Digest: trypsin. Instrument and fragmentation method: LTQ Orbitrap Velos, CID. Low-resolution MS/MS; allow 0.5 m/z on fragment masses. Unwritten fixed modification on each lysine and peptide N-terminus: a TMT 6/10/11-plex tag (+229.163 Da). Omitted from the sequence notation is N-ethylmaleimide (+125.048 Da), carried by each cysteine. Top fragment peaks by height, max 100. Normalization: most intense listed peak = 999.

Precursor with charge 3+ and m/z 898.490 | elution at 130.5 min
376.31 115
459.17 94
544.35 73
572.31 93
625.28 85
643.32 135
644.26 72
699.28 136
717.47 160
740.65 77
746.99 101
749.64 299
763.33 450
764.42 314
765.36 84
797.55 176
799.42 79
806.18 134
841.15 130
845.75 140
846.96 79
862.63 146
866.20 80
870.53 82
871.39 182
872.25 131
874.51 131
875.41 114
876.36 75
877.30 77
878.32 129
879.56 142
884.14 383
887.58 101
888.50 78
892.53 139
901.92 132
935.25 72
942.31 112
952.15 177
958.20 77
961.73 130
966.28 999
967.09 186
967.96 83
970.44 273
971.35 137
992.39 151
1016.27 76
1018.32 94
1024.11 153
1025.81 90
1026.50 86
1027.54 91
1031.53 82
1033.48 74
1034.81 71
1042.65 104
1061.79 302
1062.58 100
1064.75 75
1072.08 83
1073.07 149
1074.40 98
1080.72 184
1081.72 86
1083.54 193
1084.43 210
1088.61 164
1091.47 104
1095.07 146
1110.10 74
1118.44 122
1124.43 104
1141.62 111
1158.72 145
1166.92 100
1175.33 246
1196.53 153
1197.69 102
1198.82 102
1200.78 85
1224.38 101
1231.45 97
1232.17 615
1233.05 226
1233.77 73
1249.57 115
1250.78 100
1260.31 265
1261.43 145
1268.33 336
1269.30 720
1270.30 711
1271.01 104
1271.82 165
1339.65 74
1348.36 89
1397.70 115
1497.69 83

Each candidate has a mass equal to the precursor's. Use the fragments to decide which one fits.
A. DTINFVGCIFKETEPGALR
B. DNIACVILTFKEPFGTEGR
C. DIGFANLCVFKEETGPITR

Select B (DNIACVILTFKEPFGTEGR).

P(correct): 0.99
Explained peaks: 459.17 = b2, 544.35 = a3, 572.31 = b3, 625.28 = y9 2+ or b4-H2O, 643.32 = b4, 644.26 = b4 iso1, 749.64 = y11 2+, 763.33 = y7, 806.18 = y12 2+, 862.63 = y13 2+, 871.39 = b5, 872.25 = b5 iso1, 966.28 = b12 2+, 970.44 = b6, 971.35 = b6 iso1, 1026.50 = y15 2+, 1061.79 = y16 2+, 1083.54 = b7, 1175.33 = y18 2+, 1196.53 = b8, 1197.69 = b8 iso1, 1249.57 = y9, 1260.31 = b18 2+, 1497.69 = y11